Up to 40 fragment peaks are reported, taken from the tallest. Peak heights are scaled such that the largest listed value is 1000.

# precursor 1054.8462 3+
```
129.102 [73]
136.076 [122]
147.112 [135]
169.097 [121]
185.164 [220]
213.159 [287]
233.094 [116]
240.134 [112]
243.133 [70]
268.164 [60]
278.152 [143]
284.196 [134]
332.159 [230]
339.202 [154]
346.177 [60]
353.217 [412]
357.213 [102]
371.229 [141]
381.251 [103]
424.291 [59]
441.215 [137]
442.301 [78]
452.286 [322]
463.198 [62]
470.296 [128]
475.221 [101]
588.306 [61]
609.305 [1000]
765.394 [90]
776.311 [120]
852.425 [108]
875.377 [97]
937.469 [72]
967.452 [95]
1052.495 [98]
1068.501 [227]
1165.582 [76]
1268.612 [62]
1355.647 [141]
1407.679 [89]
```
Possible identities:
- VIASVPESTVM[Oxidation]DVYNSVSSITDSGVPAYMK, probability 90%
Modified residues: oxidation on M11 | Monoisotopic mass: 3161.5148 Da | Share of listed intensity explained: 78% | Bonds covered: 14 of 29 | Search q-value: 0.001 | Protein match: Peridinin-chlorophyll a-binding protein (PCP, A0A2U8YM09) | Residues: 148-177
Fragment assignments:
```
129.102 [73] "y1-H2O"
136.076 [122] "imm Y"
147.112 [135] "y1"
169.097 [121] "int(PA)"
185.164 [220] "a2"
213.159 [287] "b2"
233.094 [116] "?"
240.134 [112] "?"
243.133 [70] "?"
268.164 [60] "int(VPA)"
278.152 [143] "y2"
284.196 [134] "b3"
332.159 [230] "int(PAY)"
339.202 [154] "?"
346.177 [60] "y6-NH3 2+"
353.217 [412] "b4-H2O"
357.213 [102] "?"
371.229 [141] "b4"
381.251 [103] "?"
424.291 [59] "?"
441.215 [137] "y3"
442.301 [78] "a5"
452.286 [322] "b5-H2O"
463.198 [62] "int(PAYM)"
470.296 [128] "b5"
475.221 [101] "y9-H2O 2+"
588.306 [61] "?"
609.305 [1000] "y5"
765.394 [90] "y7"
776.311 [120] "?"
852.425 [108] "y8"
875.377 [97] "?"
937.469 [72] "?"
967.452 [95] "y9"
1052.495 [98] "?"
1068.501 [227] "y10"
1165.582 [76] "?"
1268.612 [62] "y12"
1355.647 [141] "y13"
1407.679 [89] "?"
```

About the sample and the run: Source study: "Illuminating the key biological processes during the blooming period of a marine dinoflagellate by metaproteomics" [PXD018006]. Sample source (organism): Prorocentrum donghaiense. Protein cleavage by trypsin. Precursors were fragmented using HCD; instrument: Q Exactive HF.